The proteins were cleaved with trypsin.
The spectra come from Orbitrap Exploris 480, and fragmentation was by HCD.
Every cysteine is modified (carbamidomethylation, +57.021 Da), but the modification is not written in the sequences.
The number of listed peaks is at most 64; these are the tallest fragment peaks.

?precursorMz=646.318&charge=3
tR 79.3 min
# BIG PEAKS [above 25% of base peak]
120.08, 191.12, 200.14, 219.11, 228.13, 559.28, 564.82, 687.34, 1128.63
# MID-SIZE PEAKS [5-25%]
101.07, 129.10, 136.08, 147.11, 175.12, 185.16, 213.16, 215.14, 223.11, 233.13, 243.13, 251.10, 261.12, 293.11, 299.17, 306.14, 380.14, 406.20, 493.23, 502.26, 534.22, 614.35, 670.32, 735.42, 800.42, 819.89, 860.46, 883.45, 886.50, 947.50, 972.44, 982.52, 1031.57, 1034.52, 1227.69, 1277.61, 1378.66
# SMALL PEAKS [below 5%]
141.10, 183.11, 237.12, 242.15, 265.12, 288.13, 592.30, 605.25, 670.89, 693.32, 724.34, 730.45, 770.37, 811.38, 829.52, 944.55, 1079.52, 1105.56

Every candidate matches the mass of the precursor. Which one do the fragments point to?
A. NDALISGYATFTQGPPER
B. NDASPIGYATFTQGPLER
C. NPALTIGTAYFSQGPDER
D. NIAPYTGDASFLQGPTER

NIAPYTGDASFLQGPTER, labeled D. Matched b and y ions per candidate: 1 for A, 3 for B, 1 for C and 13 for D.

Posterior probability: 99%
Labelled peaks: imm F 120.08; b5 559.28; a2 200.14; y6 687.34; b2 228.13; y7 800.42; imm Y 136.08; b3 299.17; y4 502.26; y8 947.50; int(PYTGD) 534.22; y9 1034.52; y6-17 670.32; imm Q 101.07; y1 175.12; int(PY-28) 233.13; b13 1378.66; int(PY) 261.12; b10-18 972.44; y15^2 819.89; y12 1277.61; int(YT) 265.12; int(YT-28) 237.12; y10 1105.56; int(LQ) 242.15; y15-17^2 811.38
Probably co-isolated: FASYELVPSDVQDKLVK, charge 3, m/z 646.68; its peaks: y1 147.11; b2 219.11; b3 306.14; y6 730.45; y8 944.55; y9 1031.57; y10 1128.63; y11 1227.69